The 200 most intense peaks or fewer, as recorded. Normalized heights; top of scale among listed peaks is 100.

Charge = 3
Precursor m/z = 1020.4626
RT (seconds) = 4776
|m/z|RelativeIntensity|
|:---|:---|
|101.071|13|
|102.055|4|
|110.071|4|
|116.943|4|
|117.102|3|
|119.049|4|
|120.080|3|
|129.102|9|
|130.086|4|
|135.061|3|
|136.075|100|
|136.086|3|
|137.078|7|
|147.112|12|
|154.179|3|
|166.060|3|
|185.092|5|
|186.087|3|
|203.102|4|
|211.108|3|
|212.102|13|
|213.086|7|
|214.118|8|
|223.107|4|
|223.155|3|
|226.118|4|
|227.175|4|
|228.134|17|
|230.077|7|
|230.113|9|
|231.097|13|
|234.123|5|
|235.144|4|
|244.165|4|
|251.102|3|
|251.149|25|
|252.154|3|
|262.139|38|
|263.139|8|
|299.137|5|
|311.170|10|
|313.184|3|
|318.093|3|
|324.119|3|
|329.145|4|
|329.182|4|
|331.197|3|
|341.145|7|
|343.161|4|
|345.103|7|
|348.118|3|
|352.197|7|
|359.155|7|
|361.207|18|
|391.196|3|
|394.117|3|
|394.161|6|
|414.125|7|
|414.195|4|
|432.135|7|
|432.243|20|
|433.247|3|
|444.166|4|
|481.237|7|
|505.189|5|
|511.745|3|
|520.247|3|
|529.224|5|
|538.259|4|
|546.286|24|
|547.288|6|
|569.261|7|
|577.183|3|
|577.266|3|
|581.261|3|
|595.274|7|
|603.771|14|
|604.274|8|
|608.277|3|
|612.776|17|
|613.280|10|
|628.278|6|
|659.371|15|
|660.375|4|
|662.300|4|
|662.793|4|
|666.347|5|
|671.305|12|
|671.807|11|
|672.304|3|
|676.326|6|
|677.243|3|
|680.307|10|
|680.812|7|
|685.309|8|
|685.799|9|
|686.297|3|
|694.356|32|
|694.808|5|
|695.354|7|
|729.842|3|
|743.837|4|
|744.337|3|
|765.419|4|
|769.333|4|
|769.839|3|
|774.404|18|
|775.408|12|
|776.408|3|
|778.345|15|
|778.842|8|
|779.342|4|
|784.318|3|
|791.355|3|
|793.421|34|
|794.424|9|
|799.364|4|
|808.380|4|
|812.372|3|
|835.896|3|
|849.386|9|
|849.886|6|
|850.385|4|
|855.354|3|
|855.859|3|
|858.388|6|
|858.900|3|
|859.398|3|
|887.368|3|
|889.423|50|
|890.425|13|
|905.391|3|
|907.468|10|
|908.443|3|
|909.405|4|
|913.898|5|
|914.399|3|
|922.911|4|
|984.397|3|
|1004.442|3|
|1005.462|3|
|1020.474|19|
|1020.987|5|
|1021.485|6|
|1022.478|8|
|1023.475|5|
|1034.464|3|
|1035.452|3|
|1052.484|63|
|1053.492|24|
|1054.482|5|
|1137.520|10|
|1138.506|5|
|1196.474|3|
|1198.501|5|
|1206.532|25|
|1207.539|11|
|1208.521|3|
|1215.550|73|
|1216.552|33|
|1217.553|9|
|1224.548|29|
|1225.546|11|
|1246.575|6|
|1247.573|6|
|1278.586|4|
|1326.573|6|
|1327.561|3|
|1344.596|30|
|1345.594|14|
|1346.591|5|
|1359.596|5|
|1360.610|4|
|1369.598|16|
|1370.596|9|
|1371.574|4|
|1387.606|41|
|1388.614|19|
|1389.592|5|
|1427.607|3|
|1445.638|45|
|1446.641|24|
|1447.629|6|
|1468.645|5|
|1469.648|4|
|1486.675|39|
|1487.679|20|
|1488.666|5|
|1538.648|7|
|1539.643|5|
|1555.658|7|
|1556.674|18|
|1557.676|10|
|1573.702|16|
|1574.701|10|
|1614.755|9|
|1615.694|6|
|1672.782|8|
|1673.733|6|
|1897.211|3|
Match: LHTEGGVVNDDSYVQTEYYDDLNAVDK 0.99
Mods: none | Formula: C132H195N33O51 | Monoisotopic mass: 3058.3680 Da | Mass error: -0.7 ppm | Explained intensity: 81% | Cleavages seen: 25 of 26 | Observed mass: 3058.366 Da | Residues whose order the peaks leave open: L1-H2
Annotated peaks: 101.07 Q immonium, 102.06 E immonium, 110.07 H immonium, 129.10 y1-H2O, 130.09 y1-NH3, 136.08 Y immonium, 137.08 Y immonium iso1, 147.11 y1, 186.09 internal NA, 203.10 internal TE-CO, 212.10 internal QT-H2O, 213.09 internal TE-H2O, 214.12 internal VN, 223.11 internal SY-CO, 223.16 a2, 228.13 internal VQ, 230.08 internal ND, 230.11 internal QT, 231.10 internal TE, 235.14 internal YV-CO, 251.10 internal SY, 251.15 b2, 252.15 b2 iso1, 262.14 y2, 263.14 internal YV, 311.17 internal VQT-H2O, 313.18 internal VVN, 318.09 internal DDS, 329.15 internal VND, 329.18 internal VQT, 341.15 internal QTE-H2O, 343.16 internal DLN, 345.10 internal NDD, 352.20 b3, 359.16 internal QTE, 361.21 y3, 391.20 internal YVQ, 394.16 internal TEY, 414.20 internal DLNA, 432.14 internal NDDS, 432.24 y4, 433.25 y4 iso1, 481.24 b4, 511.75 b10(2+), 520.25 b5-H2O, 538.26 b5, 546.29 y5, 547.29 y5 iso1, 569.26 b11(2+), 577.27 b6-H2O, 595.27 b6, 603.77 b12-H2O(2+), 604.27 b12-H2O(2+) iso1, 608.28 y10(2+), 612.78 b12(2+), 613.28 b12(2+) iso1, 659.37 y6, 660.38 y6 iso1, 685.31 b13-H2O(2+), 685.80 b13-NH3(2+), 686.30 b13-NH3(2+) iso1, 694.36 b7, 695.35 b7 iso1, 743.84 b14(2+), 744.34 b14(2+) iso1, 765.42 a8, 774.40 y7, 775.41 y7 iso1, 776.41 y7 iso2, 778.35 y13-H2O(2+), 778.84 y13-H2O(2+) iso1, 779.34 y13-H2O(2+) iso2, 793.42 b8, 794.42 b8 iso1, 799.36 b15-NH3(2+), 849.39 b16-H2O(2+), 849.89 b16-H2O(2+) iso1, 850.39 b16-H2O(2+) iso2, 858.39 b16(2+), 889.42 y8, 890.43 y8 iso1, 907.47 b9, 909.41 y15-H2O(2+), 913.90 b17-H2O(2+), 914.40 b17-H2O(2+) iso1, 922.91 b17(2+), 1004.44 b18(2+), 1005.46 b10-NH3, 1022.48 b10, 1023.48 b10 iso1, 1034.46 y9-H2O, 1035.45 y9-NH3, 1052.48 y9, 1053.49 y9 iso1, 1137.52 b11, 1206.53 b12-H2O, 1207.54 b12-H2O iso1, 1215.55 y10, 1216.55 y10 iso1, 1217.55 y10 iso2, 1224.55 b12, 1225.55 b12 iso1, 1326.57 y11-H2O, 1344.60 y11, 1345.59 y11 iso1, 1346.59 y11 iso2, 1369.60 b13-H2O, 1370.60 b13-H2O iso1, 1387.61 b13, 1388.61 b13 iso1, 1445.64 y12, 1446.64 y12 iso1, 1486.68 b14, 1487.68 b14 iso1, 1556.67 y13-NH3, 1557.68 y13-NH3 iso1, 1573.70 y13, 1574.70 y13 iso1, 1614.76 b15, 1672.78 y14

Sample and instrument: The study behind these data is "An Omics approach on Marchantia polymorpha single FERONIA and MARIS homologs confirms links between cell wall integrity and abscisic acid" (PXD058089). Sample origin: Marchantia polymorpha. Experimental condition: run type: fraction series; material: thallus with rhizoids; pooled conditions: Tak-1, Tak-2, Mpfer-1, Mpmri-1; extract: strong cation exchange fractionation; fraction: SCX fraction 6. Digested with trypsin. Data were collected with HCD fragmentation on Q Exactive Plus.